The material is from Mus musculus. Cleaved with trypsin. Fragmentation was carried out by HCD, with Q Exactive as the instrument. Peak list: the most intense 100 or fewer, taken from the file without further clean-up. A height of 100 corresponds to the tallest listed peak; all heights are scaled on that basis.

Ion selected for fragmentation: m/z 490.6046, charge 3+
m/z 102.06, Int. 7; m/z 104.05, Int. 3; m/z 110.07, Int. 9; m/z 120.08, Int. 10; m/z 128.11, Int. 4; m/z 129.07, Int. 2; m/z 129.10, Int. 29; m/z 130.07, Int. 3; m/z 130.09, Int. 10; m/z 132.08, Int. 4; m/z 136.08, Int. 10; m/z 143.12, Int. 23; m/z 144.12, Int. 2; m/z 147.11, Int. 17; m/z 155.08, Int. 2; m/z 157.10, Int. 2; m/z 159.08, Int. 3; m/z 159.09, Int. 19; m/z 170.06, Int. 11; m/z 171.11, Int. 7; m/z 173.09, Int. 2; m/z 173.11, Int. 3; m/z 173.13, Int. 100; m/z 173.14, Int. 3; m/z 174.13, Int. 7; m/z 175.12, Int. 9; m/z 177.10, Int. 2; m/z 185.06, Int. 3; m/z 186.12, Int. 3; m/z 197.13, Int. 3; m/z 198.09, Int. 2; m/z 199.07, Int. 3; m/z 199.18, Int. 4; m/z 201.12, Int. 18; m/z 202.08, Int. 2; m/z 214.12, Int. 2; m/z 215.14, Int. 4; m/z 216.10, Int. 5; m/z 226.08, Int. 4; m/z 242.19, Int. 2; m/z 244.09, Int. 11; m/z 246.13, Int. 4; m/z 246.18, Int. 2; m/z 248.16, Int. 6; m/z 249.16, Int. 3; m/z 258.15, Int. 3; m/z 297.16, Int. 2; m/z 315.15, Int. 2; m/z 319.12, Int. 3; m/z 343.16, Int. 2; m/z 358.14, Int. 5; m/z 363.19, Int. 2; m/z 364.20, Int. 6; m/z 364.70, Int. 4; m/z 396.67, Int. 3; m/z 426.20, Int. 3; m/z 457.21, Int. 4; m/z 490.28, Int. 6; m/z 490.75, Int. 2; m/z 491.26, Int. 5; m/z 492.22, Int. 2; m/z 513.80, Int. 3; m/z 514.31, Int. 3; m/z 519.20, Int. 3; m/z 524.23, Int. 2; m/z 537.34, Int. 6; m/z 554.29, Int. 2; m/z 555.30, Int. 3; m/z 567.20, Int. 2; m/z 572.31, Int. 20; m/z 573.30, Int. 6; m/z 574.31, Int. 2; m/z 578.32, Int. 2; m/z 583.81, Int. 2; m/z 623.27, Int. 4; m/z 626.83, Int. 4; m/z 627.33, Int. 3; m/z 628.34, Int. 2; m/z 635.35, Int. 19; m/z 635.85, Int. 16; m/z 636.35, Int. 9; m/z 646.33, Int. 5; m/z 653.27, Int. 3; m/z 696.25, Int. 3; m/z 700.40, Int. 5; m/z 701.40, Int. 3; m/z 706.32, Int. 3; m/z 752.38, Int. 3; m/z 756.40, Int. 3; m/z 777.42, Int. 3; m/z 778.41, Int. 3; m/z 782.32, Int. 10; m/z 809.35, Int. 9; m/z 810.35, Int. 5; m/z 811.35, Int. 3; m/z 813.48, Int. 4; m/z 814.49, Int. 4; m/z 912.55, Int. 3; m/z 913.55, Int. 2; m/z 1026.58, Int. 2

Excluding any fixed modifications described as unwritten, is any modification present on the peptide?
No reportable modification.

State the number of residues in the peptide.
Number of residues: 13.

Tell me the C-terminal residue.
Lysine (K)

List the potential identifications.
SLNENVLKPAQEK - 99%

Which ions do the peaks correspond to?
a2 173.13; y1-H2O 129.10; y5 572.31; y11++ 635.35; b2 201.12; y1 147.11; y11++ M+1 635.85; y1-NH3 130.09; y11++ M+2 636.35; a2 M+1 174.13; immonium E 102.06; y5 M+1 573.30; internal NEN 358.14; y6 700.40; y7 813.48; y11-NH3++ 626.83; y7 M+1 814.49; internal NENV 457.21; b7-H2O 752.38; y2-H2O 258.15; y6 M+1 701.40; b4-H2O 426.20; y8 912.55; y9++ 513.80; y9++ M+1 514.31; y11-NH3++ M+1 627.33; y10++ 578.32; y5-H2O 554.29; internal ENV 343.16; y8 M+1 913.55; y5 M+2 574.31; b3-H2O 297.16; y9 1026.58

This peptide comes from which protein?
ADP-ribosylation factor GTPase-activating protein 1 (Arfgap1, Q9EPJ9), residues 246 to 258.

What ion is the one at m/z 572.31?
m/z 572.31 is y5: the last 5 residues (PAQEK), charge 1+.

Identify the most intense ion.
The m/z 173.13 peak is a2, meaning the first 2 residues (SL), charge 1+, minus CO.